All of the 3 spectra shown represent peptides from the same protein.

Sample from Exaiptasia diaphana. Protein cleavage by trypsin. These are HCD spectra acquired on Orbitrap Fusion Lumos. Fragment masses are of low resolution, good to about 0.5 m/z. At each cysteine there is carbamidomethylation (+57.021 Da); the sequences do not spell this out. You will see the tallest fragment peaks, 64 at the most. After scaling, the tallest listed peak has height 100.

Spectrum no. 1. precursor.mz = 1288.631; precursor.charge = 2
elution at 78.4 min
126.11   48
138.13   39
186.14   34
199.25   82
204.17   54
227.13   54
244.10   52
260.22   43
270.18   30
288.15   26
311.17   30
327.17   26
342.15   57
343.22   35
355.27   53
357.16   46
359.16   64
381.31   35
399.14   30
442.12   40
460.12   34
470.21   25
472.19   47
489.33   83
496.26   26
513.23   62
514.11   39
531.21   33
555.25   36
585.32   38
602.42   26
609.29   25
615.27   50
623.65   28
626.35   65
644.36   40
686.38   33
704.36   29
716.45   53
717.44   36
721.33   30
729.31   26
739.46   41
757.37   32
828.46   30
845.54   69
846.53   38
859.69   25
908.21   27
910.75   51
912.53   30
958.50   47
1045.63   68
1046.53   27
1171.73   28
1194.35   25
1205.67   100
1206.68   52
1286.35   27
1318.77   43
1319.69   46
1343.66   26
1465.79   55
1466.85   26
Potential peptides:
* IIDQDTAPEQFICSLENINDLK, 99%
What each peak is:
126.11   48 ?
138.13   39 ?
186.14   34 ?
199.25   82 a2
204.17   54 ?
227.13   54 b2
244.10   52 ?
260.22   43 y2
270.18   30 ?
288.15   26 ?
311.17   30 ?
327.17   26 ?
342.15   57 b3
343.22   35 ?
355.27   53 ?
357.16   46 ?
359.16   64 ?
381.31   35 ?
399.14   30 ?
442.12   40 ?
460.12   34 ?
470.21   25 b4
472.19   47 ?
489.33   83 y4
496.26   26 ?
513.23   62 ?
514.11   39 ?
531.21   33 ?
555.25   36 ?
585.32   38 b5
602.42   26 y5
609.29   25 ?
615.27   50 ?
623.65   28 ?
626.35   65 ?
644.36   40 ?
686.38   33 b6
704.36   29 ?
716.45   53 y6
717.44   36 ?
721.33   30 ?
729.31   26 a7
739.46   41 b7-H2O
757.37   32 b7
828.46   30 ?
845.54   69 y7
846.53   38 y7 isotope
859.69   25 ?
908.21   27 ?
910.75   51 y15++
912.53   30 ?
958.50   47 y8
1045.63   68 y9
1046.53   27 y9 isotope
1171.73   28 ?
1194.35   25 ?
1205.67   100 y10
1206.68   52 y10 isotope
1286.35   27 ?
1318.77   43 y11
1319.69   46 ?
1343.66   26 a12
1465.79   55 y12
1466.85   26 y12 isotope

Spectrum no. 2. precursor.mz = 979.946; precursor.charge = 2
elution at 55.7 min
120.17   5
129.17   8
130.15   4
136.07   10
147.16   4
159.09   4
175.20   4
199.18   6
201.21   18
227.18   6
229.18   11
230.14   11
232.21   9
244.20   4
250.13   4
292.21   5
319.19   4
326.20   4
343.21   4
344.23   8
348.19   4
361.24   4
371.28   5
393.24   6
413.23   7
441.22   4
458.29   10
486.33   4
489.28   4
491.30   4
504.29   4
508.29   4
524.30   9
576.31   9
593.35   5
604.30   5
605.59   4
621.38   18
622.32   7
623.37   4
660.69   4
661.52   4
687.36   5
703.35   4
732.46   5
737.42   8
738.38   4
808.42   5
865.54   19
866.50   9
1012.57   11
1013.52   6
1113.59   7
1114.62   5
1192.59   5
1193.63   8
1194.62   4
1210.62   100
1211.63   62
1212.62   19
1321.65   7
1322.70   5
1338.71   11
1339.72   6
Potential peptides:
* DIDNYQPTFGANVYEGR, 99%
What each peak is:
120.17   5 immonium F
129.17   8 ?
130.15   4 ?
136.07   10 immonium Y
147.16   4 ?
159.09   4 ?
175.20   4 y1
199.18   6 ?
201.21   18 a2
227.18   6 ?
229.18   11 b2
230.14   11 ?
232.21   9 y2
244.20   4 ?
250.13   4 ?
292.21   5 ?
319.19   4 ?
326.20   4 b3-H2O
343.21   4 y3-H2O
344.23   8 b3
348.19   4 ?
361.24   4 y3
371.28   5 ?
393.24   6 ?
413.23   7 ?
441.22   4 b4-NH3
458.29   10 b4
486.33   4 ?
489.28   4 ?
491.30   4 ?
504.29   4 ?
508.29   4 ?
524.30   9 y4
576.31   9 ?
593.35   5 a5
604.30   5 b5-NH3
605.59   4 ?
621.38   18 b5
622.32   7 b5 isotope
623.37   4 y5
660.69   4 ?
661.52   4 ?
687.36   5 ?
703.35   4 ?
732.46   5 b6-NH3
737.42   8 y6
738.38   4 y6 isotope
808.42   5 y7
865.54   19 y8
866.50   9 y8 isotope
1012.57   11 y9
1013.52   6 y9 isotope
1113.59   7 y10
1114.62   5 y10 isotope
1192.59   5 y11-H2O
1193.63   8 y11-NH3
1194.62   4 ?
1210.62   100 y11
1211.63   62 y11 isotope
1212.62   19 ?
1321.65   7 y12-NH3
1322.70   5 y12-NH3 isotope
1338.71   11 y12
1339.72   6 y12 isotope

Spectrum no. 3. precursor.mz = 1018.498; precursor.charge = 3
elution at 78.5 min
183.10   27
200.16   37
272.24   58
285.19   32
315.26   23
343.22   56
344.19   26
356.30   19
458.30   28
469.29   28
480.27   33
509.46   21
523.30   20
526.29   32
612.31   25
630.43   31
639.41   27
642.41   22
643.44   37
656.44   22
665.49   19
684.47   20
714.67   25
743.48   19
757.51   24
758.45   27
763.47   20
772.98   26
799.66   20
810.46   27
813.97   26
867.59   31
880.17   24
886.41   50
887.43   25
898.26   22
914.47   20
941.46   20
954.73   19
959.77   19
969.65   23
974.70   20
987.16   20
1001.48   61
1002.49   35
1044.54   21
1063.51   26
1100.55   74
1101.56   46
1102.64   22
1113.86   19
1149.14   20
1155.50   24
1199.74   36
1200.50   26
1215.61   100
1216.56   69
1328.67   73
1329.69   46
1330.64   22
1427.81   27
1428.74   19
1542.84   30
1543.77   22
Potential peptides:
* AQDGNGLTADTQLIIDVLDVDENYHAPR, 99%
What each peak is:
183.10   27 b2-NH3
200.16   37 b2
272.24   58 y2
285.19   32 ?
315.26   23 b3
343.22   56 y3
344.19   26 ?
356.30   19 ?
458.30   28 ?
469.29   28 b5-NH3
480.27   33 y4
509.46   21 ?
523.30   20 ?
526.29   32 ?
612.31   25 ?
630.43   31 ?
639.41   27 b7-NH3
642.41   22 ?
643.44   37 y5
656.44   22 b7
665.49   19 ?
684.47   20 ?
714.67   25 y12++
743.48   19 ?
757.51   24 y6
758.45   27 ?
763.47   20 ?
772.98   26 ?
799.66   20 ?
810.46   27 b9-H2O
813.97   26 b16++
867.59   31 ?
880.17   24 ?
886.41   50 y7
887.43   25 y7 isotope
898.26   22 ?
914.47   20 ?
941.46   20 y16++
954.73   19 ?
959.77   19 ?
969.65   23 ?
974.70   20 ?
987.16   20 ?
1001.48   61 y8
1002.49   35 y8 isotope
1044.54   21 b11
1063.51   26 ?
1100.55   74 y9
1101.56   46 y9 isotope
1102.64   22 ?
1113.86   19 y19++
1149.14   20 y20++ or b22++
1155.50   24 b12-NH3
1199.74   36 y21++
1200.50   26 ?
1215.61   100 y10
1216.56   69 y10 isotope
1328.67   73 y11
1329.69   46 y11 isotope
1330.64   22 ?
1427.81   27 y12 or y26++
1428.74   19 ?
1542.84   30 y13
1543.77   22 y13 isotope

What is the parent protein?
Uncharacterized protein (A0A913X787).